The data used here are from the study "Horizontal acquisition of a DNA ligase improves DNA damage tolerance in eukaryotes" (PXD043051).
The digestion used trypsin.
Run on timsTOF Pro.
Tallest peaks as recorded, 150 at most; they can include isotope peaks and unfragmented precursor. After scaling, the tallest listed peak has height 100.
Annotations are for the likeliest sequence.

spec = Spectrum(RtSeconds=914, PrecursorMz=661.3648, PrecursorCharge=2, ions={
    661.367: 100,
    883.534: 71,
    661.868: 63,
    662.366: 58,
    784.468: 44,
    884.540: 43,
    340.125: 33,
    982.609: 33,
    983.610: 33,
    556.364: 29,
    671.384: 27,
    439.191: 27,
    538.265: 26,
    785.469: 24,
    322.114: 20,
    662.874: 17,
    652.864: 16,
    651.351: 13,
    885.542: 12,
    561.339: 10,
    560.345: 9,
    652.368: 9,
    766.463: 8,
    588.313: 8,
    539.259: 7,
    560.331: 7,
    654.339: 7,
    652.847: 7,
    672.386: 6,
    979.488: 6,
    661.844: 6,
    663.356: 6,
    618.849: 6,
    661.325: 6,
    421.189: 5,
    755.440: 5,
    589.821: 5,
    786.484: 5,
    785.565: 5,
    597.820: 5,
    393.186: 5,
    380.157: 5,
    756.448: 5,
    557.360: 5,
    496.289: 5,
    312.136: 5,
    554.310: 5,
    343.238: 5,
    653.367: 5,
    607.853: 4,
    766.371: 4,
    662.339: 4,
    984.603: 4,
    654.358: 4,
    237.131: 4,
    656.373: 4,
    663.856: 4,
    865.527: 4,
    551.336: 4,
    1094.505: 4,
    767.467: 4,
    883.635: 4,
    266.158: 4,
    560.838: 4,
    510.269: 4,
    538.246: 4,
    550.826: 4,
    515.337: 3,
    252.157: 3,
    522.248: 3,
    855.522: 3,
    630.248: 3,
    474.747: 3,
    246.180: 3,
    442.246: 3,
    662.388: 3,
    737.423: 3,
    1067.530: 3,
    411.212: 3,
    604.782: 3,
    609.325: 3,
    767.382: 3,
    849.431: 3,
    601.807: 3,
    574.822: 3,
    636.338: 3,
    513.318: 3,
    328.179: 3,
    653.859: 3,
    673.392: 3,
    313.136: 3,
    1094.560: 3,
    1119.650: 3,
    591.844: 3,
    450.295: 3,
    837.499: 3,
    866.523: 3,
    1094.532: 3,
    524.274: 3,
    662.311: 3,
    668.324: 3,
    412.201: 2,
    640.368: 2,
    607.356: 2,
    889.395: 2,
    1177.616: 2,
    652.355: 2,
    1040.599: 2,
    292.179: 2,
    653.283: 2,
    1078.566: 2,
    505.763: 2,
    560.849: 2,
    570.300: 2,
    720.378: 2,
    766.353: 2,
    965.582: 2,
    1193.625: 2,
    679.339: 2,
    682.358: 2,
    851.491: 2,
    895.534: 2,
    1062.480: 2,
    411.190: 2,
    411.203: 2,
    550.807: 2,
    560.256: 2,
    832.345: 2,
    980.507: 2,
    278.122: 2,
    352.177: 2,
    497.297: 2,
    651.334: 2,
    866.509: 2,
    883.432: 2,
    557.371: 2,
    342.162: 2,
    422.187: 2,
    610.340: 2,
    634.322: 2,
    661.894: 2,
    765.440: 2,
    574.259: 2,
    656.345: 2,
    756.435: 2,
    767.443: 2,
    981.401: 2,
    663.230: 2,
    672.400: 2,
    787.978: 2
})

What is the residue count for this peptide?
12 amino acid residues.

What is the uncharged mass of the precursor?
The m/z less the proton mass (1.00728), all multiplied by 2, is 1320.715 Da.

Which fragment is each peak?
y2 at 246.180, a3 at 312.136, b3-H2O at 322.114, b3 at 340.125, y3 at 343.238, b8++ at 412.201, b4-H2O at 421.189, b4 at 439.191, a5 at 510.269, b5 at 538.265, y5 at 556.364, y5 13C at 557.371, y10++ at 560.331, b11++ at 588.313, y11-NH3++ at 609.325, b6 at 651.351, b6 13C at 652.355, prec-H2O++ at 652.368, prec-NH3++ at 652.847, y6-NH3 at 654.358, prec++ at 661.367, prec++ 13C at 661.868, y6 at 671.384, y6 13C at 672.386, y6 13C2 at 673.392, b7 at 766.371, y7-NH3 at 767.443, y7 at 784.468, y7 13C at 785.469, y8-NH3 at 866.509, y8 at 883.534, y8 13C at 884.540, y8 13C2 at 885.542, y9-NH3 at 965.582, b9 at 979.488, y9 at 982.609, y9 13C at 983.610, y10 at 1119.650

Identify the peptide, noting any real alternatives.
SDHVVLN[Deamidated]GRPVK (99%)